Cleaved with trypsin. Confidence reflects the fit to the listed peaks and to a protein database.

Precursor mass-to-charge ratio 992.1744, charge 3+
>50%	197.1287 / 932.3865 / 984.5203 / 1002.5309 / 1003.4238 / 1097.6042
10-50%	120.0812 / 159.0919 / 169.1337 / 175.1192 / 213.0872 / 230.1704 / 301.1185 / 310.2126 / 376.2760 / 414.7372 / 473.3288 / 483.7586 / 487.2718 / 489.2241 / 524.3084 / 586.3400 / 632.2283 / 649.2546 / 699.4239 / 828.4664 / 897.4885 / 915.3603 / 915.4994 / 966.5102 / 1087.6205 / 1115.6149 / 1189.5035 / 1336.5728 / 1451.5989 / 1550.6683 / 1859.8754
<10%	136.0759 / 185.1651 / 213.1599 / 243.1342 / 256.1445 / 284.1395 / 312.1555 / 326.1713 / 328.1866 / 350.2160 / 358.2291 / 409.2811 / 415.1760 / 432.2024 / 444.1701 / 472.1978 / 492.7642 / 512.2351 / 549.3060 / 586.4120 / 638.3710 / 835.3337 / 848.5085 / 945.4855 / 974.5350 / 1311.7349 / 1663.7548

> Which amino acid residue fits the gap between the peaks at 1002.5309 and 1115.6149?
The gap equals 113.0840 and corresponds to leucine or isoleucine (L/I), which has a residue mass of 113.0841.

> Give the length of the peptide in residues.
23 residues in total.

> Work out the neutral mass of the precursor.
2973.501 Da, found by subtracting 1.00728 from the m/z and multiplying the difference by 3.

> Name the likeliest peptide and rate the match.
[+229.1629]-QEVLESSIPVLVDFWAPWC[+57.0215]GPC[+57.0215]R
Confidence: 90%

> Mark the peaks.
120.0812 = F immonium, 159.0919 = W immonium, 169.1337 = int(PV-CO), 175.1192 = y1, 185.1651 = int(VL-CO), 197.1287 = int(PV), 213.1599 = int(VL), 230.1704 = cleaved tag, 243.1342 = int(LE), 256.1445 = int(PW-CO), 284.1395 = int(PW), 310.2126 = int(IPV), 328.1866 = int(LVD), 358.2291 = b1, 409.2811 = int(PVLV), 415.1760 = y3-NH3, 432.2024 = y3, 444.1701 = int(PWC[+57.0215]), 472.1978 = y4-NH3, 487.2718 = b2, 489.2241 = y4, 524.3084 = int(PVLVD), 586.3400 = b3, 632.2283 = y5-NH3, 649.2546 = y5, 699.4239 = b4, 828.4664 = b5, 835.3337 = y6, 897.4885 = b6-H2O, 915.3603 = y7-NH3, 915.4994 = b6, 932.3865 = y7, 974.5350 = a7, 984.5203 = b7-H2O, 1002.5309 = b7, 1003.4238 = y8, 1087.6205 = a8, 1097.6042 = b8-H2O, 1115.6149 = b8, 1189.5035 = y9, 1311.7349 = b10, 1336.5728 = y10, 1451.5989 = y11, 1550.6683 = y12, 1663.7548 = y13, 1859.8754 = y15

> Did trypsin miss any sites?
There are none.

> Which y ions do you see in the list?
y1, y3, y4, y5, y6, y7, y8, y9, y10, y11, y12, y13 and y15.